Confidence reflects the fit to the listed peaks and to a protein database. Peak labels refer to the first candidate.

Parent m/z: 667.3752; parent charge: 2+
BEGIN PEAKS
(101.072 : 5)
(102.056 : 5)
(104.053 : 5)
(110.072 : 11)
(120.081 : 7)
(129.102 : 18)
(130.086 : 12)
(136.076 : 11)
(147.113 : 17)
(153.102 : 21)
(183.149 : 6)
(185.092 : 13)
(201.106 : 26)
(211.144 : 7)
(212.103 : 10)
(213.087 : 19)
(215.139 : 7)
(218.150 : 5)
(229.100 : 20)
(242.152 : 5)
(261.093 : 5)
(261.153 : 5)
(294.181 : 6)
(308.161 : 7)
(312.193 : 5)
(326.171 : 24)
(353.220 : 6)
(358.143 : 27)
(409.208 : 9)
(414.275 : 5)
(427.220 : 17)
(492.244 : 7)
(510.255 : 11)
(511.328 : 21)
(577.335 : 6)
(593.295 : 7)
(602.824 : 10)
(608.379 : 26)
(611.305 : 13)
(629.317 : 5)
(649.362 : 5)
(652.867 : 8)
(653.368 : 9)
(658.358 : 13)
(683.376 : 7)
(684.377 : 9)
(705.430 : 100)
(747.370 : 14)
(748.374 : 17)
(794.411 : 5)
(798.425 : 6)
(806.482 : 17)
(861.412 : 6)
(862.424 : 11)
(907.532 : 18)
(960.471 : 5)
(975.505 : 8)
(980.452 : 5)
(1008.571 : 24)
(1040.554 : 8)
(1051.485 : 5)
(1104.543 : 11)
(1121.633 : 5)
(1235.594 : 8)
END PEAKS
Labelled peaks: 147.113 = y1; 218.150 = y2; 414.275 = y4; 511.328 = y5; 608.379 = y6; 705.430 = y7; 353.220 = y7 2+; 806.482 = y8; 907.532 = y9; 1008.571 = y10; 213.087 = b2; 326.171 = b3; 427.220 = b4; 629.317 = b6; 129.102 = y1-H2O; 130.086 = y1-NH3; 308.161 = b3-H2O; 409.208 = b4-H2O; 510.255 = b5-H2O; 611.305 = b6-H2O; 185.092 = a2; 658.358 = p-H2O 2+; 183.149 = int. PL-CO; 211.144 = int. PL; 215.139 = int. LT; 294.181 = int. PPV; 312.193 = int. PLT
ID: DPLTTTPPPPVAK
Confidence in the match: 0.99
Modified residues: none; Calculated monoisotopic mass: 1332.7289 Da; Cleavages seen: 10 of 12; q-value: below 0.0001

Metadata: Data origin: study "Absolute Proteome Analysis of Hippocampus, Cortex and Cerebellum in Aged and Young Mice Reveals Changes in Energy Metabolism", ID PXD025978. Sample species: Mus musculus. Sample details: strain: C57BL/10J; extract: SDS lysate, MED FASP LysC and trypsin digest. The enzyme used for digestion was trypsin. Fragmentation was carried out by HCD, with Q Exactive HF as the instrument.